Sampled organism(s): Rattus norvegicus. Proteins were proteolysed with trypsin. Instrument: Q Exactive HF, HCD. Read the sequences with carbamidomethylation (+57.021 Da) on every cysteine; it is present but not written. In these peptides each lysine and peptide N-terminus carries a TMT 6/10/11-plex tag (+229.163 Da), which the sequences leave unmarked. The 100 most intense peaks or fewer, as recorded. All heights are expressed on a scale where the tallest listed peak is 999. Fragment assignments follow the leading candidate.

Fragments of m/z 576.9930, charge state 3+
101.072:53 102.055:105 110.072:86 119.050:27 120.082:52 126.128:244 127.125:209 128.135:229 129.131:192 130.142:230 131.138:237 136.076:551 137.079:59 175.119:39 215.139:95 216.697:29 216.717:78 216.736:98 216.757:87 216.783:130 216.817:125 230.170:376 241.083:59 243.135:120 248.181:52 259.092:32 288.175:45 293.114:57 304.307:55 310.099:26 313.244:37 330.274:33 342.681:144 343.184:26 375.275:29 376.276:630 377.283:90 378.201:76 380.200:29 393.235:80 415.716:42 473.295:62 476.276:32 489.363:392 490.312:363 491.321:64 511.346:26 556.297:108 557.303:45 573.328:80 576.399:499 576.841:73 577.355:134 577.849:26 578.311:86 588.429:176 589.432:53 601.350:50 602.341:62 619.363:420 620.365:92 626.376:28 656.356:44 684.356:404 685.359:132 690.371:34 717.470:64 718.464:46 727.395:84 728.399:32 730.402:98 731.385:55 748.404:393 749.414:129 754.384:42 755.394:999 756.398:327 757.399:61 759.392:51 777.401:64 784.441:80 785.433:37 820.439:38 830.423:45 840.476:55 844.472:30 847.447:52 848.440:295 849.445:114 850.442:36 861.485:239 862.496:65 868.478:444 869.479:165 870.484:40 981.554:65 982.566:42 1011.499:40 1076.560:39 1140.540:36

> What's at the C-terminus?
Lysine, symbol K.

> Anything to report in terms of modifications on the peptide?
No, nothing to report.

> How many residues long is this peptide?
It contains 10 residues.

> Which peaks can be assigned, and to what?
101.072 -> imm(Q), 102.055 -> imm(E), 126.128 -> reporter ion, 127.125 -> reporter ion, 128.135 -> reporter ion, 129.131 -> reporter ion, 130.142 -> reporter ion, 131.138 -> reporter ion, 136.076 -> imm(Y), 137.079 -> imm(Y) iso1, 215.139 -> int. LE-CO, 230.170 -> whole tag, 241.083 -> int. EE-H2O, 243.135 -> int. LE, 259.092 -> int. EE, 376.276 -> y1, 377.283 -> y1 iso1, 393.235 -> b1, 473.295 -> y2-NH3, 556.297 -> b2, 557.303 -> b2 iso1, 601.350 -> y3-H2O, 602.341 -> y3-NH3, 619.363 -> y3, 620.365 -> y3 iso1, 656.356 -> a3, 684.356 -> b3, 685.359 -> b3 iso1, 727.395 -> a4, 728.399 -> a4 iso1, 731.385 -> y4-NH3, 748.404 -> y4, 749.414 -> y4 iso1, 755.394 -> b4, 756.398 -> b4 iso1, 757.399 -> b4 iso2, 840.476 -> a5, 861.485 -> y5, 862.496 -> y5 iso1, 868.478 -> b5, 869.479 -> b5 iso1, 870.484 -> b5 iso2, 981.554 -> b6, 982.566 -> b6 iso1

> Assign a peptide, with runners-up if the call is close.
YYQAILEENK, 0.99

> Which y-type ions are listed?
y1, y3, y4 and y5.